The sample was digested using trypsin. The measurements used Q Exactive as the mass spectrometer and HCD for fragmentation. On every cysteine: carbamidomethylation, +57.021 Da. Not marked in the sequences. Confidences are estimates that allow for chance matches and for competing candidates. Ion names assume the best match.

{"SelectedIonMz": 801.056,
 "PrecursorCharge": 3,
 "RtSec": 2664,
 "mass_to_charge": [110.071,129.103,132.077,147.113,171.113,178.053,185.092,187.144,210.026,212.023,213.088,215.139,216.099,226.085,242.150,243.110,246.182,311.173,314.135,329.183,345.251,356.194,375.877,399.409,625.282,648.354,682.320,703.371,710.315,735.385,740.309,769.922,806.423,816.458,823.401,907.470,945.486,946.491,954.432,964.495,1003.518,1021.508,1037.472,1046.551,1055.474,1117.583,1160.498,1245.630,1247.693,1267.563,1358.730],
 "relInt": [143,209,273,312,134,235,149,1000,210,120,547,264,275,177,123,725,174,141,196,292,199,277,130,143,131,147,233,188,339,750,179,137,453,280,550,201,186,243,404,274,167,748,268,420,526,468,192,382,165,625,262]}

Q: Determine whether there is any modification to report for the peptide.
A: No, none.

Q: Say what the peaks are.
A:
187.144	a2
735.385	y7
1021.508	y11
1267.563	b11
823.401	b7
213.088	int PD
1055.474	b9
1117.583	y12-NH3
806.423	y8
954.432	b8
710.315	b6
147.113	y1
329.183	b3
216.099	int GGT
964.495	y10
1037.472	b9-H2O
215.139	b2
946.491	y10-H2O
682.320	b12-NH3^2+
129.103	y1-H2O
907.470	y9
345.251	y3
314.135	int TPD
246.182	y2
1003.518	y11-H2O
185.092	int PD-CO
648.354	y6
110.071	H immonium
311.173	b3-H2O
171.113	int LG
625.282	b11-H2O^2+

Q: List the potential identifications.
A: TINEDHIMTPDLGGTASSTDVVK - very strong

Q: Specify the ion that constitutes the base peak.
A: The signal at m/z 187.144 corresponds to a2, namely the first 2 residues (TI), charge 1+, minus CO.

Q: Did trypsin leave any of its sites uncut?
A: Missed sites: 0.